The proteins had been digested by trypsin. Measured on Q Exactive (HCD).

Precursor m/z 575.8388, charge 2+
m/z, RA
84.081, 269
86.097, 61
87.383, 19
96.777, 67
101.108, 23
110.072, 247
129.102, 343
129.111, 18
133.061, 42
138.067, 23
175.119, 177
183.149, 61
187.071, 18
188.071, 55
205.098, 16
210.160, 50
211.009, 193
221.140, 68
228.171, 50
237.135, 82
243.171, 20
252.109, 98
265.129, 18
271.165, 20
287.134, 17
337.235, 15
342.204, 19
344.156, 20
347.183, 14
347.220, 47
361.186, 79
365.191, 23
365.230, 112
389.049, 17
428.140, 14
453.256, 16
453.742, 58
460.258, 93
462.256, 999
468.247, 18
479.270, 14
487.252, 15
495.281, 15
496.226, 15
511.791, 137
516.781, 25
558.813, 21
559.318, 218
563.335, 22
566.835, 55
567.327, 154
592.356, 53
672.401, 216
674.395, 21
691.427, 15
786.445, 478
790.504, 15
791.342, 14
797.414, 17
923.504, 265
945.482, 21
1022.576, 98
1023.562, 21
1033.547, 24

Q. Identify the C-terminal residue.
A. It is arginine (R).

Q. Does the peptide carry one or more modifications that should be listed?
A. Negative.

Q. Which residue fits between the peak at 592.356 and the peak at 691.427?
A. For a gap of 99.071, the match is valine (V), with residue mass 99.068.

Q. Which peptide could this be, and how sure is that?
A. KVHNLVVGER
Est. probability: 0.99
Competing matches: n/a

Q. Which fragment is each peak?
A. 462.256 y8(2+); 786.445 y7; 84.081 imm K-NH3; 923.504 y8; 110.072 imm H; 559.318 y5; 672.401 y6; 175.119 y1; 567.327 parent-NH3(2+); 511.791 y9(2+); 365.230 b3; 252.109 internal-HN; 1022.576 y9; 460.258 y4; 237.135 internal-VH; 361.186 y3; 86.097 imm L/I; 453.742 y8-NH3(2+); 566.835 parent-H2O(2+); 592.356 b5; 210.160 b2-H2O; 228.171 b2; 347.220 b3-H2O; 365.191 internal-HNL; 101.108 a1; 674.395 b6-NH3; 1023.562 y9 iso1; 344.156 y3-NH3; 187.071 internal-GE; 129.111 imm R; 287.134 y2-NH3; 453.256 y8-H2O(2+); 790.504 b7; 337.235 a3; 691.427 b6; 479.270 b4

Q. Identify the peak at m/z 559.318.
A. mz=559.318; ion=y5; description=the last 5 residues (VVGER), charge 1+

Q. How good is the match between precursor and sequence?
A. m/z (calc) = 575.8382; error = +1.0 ppm.